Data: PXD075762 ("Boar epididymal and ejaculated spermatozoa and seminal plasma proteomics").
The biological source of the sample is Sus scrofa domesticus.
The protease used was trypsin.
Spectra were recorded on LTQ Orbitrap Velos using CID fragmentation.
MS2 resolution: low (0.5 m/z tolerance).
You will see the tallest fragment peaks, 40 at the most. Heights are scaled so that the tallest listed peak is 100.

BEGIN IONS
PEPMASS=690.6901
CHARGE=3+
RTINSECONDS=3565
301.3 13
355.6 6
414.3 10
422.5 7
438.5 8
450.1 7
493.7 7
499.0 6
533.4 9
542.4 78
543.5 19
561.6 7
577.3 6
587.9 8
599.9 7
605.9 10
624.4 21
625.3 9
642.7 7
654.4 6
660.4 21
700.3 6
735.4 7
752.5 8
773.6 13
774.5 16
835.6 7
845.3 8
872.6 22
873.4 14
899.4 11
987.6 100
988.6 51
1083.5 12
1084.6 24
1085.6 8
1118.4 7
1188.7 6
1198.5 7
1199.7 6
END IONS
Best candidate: LRNFELVDPSFQWHGPK - 0.99
PTMs: none
Mass error: +0.1 ppm
Backbone bonds with an ion: 10 of 16
Source protein: Zona pellucida-binding protein 1 (ZPBP, Q29108)
Measured neutral mass: 2069.048 Da
Residues the ladder does not order: L1-E5, G15-K17
Fragment ions:
y3: 301.3
y4: 438.5
y8^2: 493.7
y9-H2O^2: 533.4
y9^2: 542.4
b10-H2O^2: 577.3
y10^2: 599.9
y5: 624.4
y5+i: 625.3
b5: 660.4
y6-NH3: 735.4
y6: 752.5
b6: 773.6
b7: 872.6
b7+i: 873.4
y7: 899.4
b8: 987.6
b8+i: 988.6
b9: 1084.6
b9+i: 1085.6